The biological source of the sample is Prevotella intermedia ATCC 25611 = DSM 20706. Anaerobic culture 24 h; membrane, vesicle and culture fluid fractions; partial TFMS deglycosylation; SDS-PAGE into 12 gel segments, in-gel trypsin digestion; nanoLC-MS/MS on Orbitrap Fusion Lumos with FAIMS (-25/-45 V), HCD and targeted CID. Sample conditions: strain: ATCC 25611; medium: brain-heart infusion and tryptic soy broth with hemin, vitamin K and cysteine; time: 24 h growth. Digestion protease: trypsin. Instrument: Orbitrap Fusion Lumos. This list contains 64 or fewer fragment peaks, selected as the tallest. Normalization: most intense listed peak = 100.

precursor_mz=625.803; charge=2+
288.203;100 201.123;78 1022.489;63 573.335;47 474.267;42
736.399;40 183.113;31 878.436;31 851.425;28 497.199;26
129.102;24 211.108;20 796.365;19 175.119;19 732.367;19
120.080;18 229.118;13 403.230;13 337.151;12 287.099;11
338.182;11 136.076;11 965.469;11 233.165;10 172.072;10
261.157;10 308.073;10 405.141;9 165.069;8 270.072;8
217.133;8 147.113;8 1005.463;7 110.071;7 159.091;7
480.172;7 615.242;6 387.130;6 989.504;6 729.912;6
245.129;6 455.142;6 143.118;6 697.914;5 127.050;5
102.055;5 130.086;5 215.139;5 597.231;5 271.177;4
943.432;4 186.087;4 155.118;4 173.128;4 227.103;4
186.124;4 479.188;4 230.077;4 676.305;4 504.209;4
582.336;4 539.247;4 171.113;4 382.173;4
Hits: {"EVGNDYVADLR": 0.99}
Chemical formula: C53H83N15O20; Intensity explained: 61%; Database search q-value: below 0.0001; Residues whose order the peaks leave open: E1-V2
Explained peaks:
mz,ion
102.055,a1
136.076,imm Y
143.118,internal VA-CO
171.113,internal VA
172.072,internal GN
175.119,y1
201.123,a2
211.108,b2-H2O
229.118,b2
230.077,internal ND
271.177,y2-NH3
287.099,internal GND
288.203,y2
382.173,b4-H2O
403.230,y3
474.267,y4
497.199,b5-H2O
573.335,y5
736.399,y6
851.425,y7
965.469,y8
1005.463,y9-NH3
1022.489,y9